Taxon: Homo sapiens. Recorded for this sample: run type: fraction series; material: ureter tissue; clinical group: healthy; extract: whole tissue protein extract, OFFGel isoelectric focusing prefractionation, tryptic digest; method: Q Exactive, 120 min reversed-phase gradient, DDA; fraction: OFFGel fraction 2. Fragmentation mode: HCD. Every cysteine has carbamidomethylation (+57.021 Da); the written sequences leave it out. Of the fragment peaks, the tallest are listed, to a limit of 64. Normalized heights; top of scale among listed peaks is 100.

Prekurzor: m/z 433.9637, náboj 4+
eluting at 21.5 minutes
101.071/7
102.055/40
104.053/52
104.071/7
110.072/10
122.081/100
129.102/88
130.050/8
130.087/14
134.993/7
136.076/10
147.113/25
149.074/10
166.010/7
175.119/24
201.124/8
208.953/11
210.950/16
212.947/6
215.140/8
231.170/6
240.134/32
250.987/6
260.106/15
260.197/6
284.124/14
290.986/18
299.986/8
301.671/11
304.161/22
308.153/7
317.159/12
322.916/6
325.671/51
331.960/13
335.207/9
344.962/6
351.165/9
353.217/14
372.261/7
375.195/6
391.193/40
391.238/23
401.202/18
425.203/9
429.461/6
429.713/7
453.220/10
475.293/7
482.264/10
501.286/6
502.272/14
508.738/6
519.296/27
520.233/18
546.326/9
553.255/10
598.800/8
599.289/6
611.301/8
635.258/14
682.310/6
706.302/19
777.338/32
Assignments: 175.119 is y1, 304.161 is y2, 391.193 is y3, 520.233 is y4, 635.258 is y5, 706.302 is y6, 777.338 is y7, 453.220 is y8 2+, 553.255 is y10 2+, 682.310 is y12 2+, 508.738 is y9-H2O 2+, 240.134 is b2-NH3, 353.217 is b3-NH3, 482.264 is b4-NH3, 611.301 is b5-NH3, 598.800 is b11-NH3 2+, 101.071 is a1, 429.461 is parent-H2O 4+, 429.713 is parent-NH3 4+, 102.055 is immonium E
Peptide matches:
  QKLEEAEKAADESER | 99%
Mods: none; Formula: C70H117N21O30; Calculated mass: 1731.8275 Da; Cleavages seen: 10 of 14; Measured neutral mass: 1731.826 Da; Order not fixed by the main ion series: Q1-L3, A6-E7